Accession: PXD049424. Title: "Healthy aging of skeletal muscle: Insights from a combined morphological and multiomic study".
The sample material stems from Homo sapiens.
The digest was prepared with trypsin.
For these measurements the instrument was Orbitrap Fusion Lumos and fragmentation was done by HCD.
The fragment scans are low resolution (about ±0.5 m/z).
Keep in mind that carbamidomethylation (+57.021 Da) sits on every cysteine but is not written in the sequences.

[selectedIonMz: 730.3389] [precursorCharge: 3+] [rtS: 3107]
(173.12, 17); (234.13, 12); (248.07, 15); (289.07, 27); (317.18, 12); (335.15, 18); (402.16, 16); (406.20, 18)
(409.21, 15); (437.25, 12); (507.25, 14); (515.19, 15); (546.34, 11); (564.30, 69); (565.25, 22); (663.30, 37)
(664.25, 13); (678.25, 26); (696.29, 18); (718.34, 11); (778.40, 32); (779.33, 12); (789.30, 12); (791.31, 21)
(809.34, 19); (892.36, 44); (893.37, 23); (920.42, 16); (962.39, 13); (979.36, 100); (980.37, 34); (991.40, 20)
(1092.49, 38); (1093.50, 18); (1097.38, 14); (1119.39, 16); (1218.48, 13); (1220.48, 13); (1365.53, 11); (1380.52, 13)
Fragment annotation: 173.12 b2 | 234.13 y2 | 317.18 y3-18 | 335.15 y3 | 406.20 y4 | 507.25 y5 | 515.19 b6-18 | 564.30 y6 | 565.25 y6 isotope | 663.30 y7 | 664.25 y7 isotope | 678.25 b7-18 | 696.29 b7 | 778.40 y8 | 779.33 y8 isotope | 791.31 b8-18 | 809.34 b8 | 892.36 y9 | 893.37 y9 isotope | 962.39 y10-17 | 979.36 y10 | 980.37 y10 isotope | 1092.49 y11 | 1093.50 y11 isotope | 1097.38 b10 | 1220.48 y12 | 1380.52 y13
Best hit: ATDSGTYICQLSNDVGTATSK
P(correct): 0.99
Elemental formula: C89H145N25O37S
Calculated mass: 2187.9954 Da
Precursor mass error: -0.2 ppm
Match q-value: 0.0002
Protein: Titin (TTN, Q8WZ42)
Location: 5759-5779
Order not fixed by the main ion series: A1-T2, D3-Y7, S20-K21